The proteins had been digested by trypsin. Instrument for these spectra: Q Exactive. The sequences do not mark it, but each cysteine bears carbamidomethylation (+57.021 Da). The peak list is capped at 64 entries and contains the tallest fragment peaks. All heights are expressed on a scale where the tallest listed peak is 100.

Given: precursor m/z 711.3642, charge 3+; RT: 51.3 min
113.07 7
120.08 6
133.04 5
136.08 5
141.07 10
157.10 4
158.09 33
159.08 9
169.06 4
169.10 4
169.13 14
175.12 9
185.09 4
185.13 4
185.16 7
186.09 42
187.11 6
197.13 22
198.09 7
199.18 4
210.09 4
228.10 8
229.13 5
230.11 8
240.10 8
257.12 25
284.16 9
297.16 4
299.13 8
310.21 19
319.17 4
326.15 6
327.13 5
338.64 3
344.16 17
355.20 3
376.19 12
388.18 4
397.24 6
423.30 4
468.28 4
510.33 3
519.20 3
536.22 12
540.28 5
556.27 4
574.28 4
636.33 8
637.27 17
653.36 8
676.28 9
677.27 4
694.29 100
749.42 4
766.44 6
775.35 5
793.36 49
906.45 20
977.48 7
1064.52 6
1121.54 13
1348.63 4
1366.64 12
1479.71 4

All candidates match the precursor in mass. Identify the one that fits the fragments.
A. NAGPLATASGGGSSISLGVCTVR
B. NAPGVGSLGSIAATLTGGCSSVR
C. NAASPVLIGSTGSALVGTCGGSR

Option C, NAASPVLIGSTGSALVGTCGGSR. Count the b and y ions that match: 2 for A, 2 for B and 19 for C.

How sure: secure
Peak assignments:
Imm-C(cam) 133.04
int. AS-H2O 141.07
int. VG 157.10
a2 158.09
int. AS 159.08
b2-NH3 169.06
int. PV-CO 169.13
y1 175.12
int. SP 185.09
int. AL 185.13
b2 186.09
int. PV 197.13
a3 229.13
int. AAS 230.11
b3-NH3 240.10
b3 257.12
int. SPV 284.16
int. PVL 310.21
y3 319.17
b4-H2O 326.15
b4-NH3 327.13
y7-H2O++ 338.64
b4 344.16
int. ASPV 355.20
y4 376.19
y8-H2O++ 388.18
int. SPVL 397.24
int. PVLI 423.30
y5-NH3 519.20
y5 536.22
b6 540.28
b7-NH3 636.33
y6 637.27
b7 653.36
y7-H2O 676.28
y7-NH3 677.27
y7 694.29
b8-NH3 749.42
b8 766.44
y8-H2O 775.35
y8 793.36
y9 906.45
y10 977.48
y11 1064.52
y12 1121.54
y15-H2O 1348.63
y15 1366.64
y16 1479.71